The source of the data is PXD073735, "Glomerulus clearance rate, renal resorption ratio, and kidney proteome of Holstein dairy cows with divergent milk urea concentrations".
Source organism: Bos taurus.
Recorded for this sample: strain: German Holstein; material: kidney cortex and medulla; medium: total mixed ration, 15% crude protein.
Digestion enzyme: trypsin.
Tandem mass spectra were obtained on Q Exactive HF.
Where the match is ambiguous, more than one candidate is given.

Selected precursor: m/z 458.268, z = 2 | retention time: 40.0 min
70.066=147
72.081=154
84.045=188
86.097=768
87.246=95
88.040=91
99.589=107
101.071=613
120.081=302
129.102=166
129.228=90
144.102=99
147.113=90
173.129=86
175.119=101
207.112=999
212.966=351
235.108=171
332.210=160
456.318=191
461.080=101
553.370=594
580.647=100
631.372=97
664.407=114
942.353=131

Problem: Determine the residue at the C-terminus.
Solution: Lysine (K)

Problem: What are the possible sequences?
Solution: SFQPPLVK
Probability correct: 99%

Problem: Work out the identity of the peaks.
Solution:
ion	m/z
a2+	207.112
imm L/I	86.097
imm Q	101.071
y5+	553.370
imm F	120.081
y4+	456.318
imm Q-NH3	84.045
b2+	235.108
y1-H2O+	129.102
imm V	72.081
imm P	70.066
y6-NH3+	664.407
y1+	147.113

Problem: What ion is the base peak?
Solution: At m/z 207.112 the ion is a2+, which denotes the first 2 residues (SF), charge 1+, minus CO.